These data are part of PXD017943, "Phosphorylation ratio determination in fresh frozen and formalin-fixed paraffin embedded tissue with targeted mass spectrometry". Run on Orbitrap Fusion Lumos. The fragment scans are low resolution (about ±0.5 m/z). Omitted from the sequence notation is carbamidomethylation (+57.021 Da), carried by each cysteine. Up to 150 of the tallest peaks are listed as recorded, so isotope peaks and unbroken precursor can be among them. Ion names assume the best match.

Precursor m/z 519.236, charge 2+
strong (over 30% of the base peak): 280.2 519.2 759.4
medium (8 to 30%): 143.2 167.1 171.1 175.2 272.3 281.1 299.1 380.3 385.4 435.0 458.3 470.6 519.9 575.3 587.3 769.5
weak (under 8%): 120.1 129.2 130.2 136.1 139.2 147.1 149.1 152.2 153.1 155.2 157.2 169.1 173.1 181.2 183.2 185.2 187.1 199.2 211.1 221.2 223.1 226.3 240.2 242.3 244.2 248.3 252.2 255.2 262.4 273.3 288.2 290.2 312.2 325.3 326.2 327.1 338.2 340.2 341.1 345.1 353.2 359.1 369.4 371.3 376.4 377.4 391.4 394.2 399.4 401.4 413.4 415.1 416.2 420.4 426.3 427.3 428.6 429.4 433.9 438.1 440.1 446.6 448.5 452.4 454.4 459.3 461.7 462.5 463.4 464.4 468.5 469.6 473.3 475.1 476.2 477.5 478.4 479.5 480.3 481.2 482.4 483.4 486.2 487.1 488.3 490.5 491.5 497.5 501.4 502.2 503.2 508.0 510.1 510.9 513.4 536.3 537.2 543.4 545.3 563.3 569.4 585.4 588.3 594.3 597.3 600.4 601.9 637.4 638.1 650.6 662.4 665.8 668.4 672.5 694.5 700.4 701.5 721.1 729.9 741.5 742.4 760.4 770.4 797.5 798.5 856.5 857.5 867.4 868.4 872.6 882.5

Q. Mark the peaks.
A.
a2+: 143.2
y1-H2O+: 157.2
b2+: 171.1
y1+: 175.2
b3-H3PO4+: 240.2
y2+: 272.3
b3+: 338.2
b4-H3PO4+: 353.2
y7-H3PO4++: 385.4
y8-H3PO4++: 435.0
y4+: 458.3
y4+ isotope: 459.3
parent-H3PO4++: 470.6
b5-H3PO4+: 482.4
y5+: 587.3
y5+ isotope: 588.3
b7-H3PO4+: 668.4
y6+: 700.4
y6+ isotope: 701.5
y7-H3PO4+: 769.5
y7-H3PO4+ isotope: 770.4
y7+: 867.4
y7+ isotope: 868.4

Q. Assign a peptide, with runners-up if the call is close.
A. AVS(+79.97)LEGEPR [99%]

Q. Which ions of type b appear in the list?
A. b2 and b3.

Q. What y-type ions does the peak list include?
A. y1, y2, y4, y5, y6 and y7.

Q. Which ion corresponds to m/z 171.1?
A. The ion at m/z 171.1 is b2+, corresponding to the first 2 residues (AV), charge 1+.

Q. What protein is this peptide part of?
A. Disks large homolog 2 (DLG2, Q15700), residues 412 to 420.